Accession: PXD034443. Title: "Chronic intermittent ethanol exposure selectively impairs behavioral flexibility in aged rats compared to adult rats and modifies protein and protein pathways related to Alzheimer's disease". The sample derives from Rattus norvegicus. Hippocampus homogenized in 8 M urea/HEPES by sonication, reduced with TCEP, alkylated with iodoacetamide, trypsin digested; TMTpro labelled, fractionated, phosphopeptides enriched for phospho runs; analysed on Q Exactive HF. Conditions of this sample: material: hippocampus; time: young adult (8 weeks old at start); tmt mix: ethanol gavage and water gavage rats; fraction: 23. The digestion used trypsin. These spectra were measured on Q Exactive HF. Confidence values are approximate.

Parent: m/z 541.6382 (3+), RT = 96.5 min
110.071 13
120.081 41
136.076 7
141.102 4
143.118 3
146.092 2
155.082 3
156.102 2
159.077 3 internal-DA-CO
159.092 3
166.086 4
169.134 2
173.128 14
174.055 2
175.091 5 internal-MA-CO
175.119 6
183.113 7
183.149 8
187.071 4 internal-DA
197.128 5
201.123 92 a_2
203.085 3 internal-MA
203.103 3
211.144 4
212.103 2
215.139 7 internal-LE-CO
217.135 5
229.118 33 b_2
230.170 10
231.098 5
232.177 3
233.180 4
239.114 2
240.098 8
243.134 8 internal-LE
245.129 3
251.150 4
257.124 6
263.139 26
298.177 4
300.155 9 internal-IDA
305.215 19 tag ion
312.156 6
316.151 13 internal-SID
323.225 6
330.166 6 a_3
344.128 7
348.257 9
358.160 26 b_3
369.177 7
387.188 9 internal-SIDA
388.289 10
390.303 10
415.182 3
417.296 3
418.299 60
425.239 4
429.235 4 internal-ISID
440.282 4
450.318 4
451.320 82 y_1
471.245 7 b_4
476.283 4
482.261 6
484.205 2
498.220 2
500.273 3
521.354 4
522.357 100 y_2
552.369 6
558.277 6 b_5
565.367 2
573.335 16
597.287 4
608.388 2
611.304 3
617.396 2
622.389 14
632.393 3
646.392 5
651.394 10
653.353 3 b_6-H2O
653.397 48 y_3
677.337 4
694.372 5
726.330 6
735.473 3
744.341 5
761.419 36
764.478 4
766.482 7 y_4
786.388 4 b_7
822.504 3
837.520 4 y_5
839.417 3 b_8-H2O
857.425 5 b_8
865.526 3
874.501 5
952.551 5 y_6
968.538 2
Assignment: DLEISIDALMAK[TMTpro] (0.99)
PTMs: a TMTpro tag on K12; Mass error: +0.4 ppm; Explained intensity: 50%; Backbone bonds with an ion: 10 of 11; Order not shown by the fragments: D1-L2